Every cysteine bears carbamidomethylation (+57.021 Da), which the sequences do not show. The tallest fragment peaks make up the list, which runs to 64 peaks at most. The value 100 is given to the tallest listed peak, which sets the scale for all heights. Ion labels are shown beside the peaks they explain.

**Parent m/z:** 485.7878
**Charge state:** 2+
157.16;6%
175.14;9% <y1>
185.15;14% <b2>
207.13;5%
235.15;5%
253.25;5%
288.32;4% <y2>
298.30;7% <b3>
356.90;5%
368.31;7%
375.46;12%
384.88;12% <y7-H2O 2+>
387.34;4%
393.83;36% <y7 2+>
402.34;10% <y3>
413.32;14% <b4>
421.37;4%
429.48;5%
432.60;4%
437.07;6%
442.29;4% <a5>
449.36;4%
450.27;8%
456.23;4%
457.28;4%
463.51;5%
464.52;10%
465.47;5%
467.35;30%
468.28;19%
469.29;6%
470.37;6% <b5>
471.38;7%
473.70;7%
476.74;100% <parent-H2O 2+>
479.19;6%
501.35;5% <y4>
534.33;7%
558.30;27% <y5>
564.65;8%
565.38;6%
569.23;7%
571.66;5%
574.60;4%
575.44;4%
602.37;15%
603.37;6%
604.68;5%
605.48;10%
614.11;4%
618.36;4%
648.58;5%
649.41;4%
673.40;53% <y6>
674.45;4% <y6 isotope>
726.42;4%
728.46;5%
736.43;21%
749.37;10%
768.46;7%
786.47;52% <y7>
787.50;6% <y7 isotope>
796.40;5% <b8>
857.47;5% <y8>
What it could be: {"LAIDGVNIR": "99%"}
PTMs: none; Intensity explained: 53%; Bond coverage: 8 of 8; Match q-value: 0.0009

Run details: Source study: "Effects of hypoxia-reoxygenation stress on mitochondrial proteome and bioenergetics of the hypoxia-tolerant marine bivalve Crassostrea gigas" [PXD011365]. organism=Magallana gigas. Recorded for this sample: material: gill mitochondria; extract: phosphoprotein-enriched mitochondrial proteins. Digest: trypsin. The fragment scans are low resolution (about ±0.5 m/z).